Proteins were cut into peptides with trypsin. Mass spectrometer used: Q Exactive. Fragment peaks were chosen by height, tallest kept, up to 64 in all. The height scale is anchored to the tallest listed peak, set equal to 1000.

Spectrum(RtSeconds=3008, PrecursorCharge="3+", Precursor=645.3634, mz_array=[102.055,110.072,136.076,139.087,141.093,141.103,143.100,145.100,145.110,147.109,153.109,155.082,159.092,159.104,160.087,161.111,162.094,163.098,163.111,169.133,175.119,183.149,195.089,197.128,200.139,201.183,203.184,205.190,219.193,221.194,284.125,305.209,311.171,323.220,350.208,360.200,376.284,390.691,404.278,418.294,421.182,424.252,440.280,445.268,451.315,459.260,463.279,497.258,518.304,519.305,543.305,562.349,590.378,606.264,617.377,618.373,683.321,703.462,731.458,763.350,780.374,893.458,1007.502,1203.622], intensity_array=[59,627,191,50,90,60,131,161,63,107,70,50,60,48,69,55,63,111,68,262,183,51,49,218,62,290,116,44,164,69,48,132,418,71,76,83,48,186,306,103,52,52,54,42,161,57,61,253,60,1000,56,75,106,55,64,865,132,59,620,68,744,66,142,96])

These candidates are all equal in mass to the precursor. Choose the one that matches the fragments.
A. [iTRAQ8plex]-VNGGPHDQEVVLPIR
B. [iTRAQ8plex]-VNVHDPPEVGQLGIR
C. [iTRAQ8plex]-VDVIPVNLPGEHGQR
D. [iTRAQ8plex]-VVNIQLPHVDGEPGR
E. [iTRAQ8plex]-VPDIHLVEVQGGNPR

[iTRAQ8plex]-VDVIPVNLPGEHGQR, candidate C. The matched b and y ions number 2 for A, 2 for B, 13 for C, 2 for D and 2 for E.

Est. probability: 99%
Ion assignments: y(1) 175.119, y(3) 360.200, y(4) 497.258, y(6) 683.321, y(7) 780.374, y(7)++ 390.691, y(8) 893.458, y(9) 1007.502, y(11) 1203.622, b(1) 404.278, b(2) 519.305, b(3) 618.373, b(4) 731.458, y(7)-NH3 763.350, a(1) 376.284, a(3) 590.378, a(4) 703.462, int PG 155.082, int PV-CO 169.133, int HG 195.089, int PV 197.128, int PGE 284.125, int PVN 311.171, int PGEH 421.182, int IPVN 424.252, int PGEHGQ 606.264, E immonium 102.055, H immonium 110.072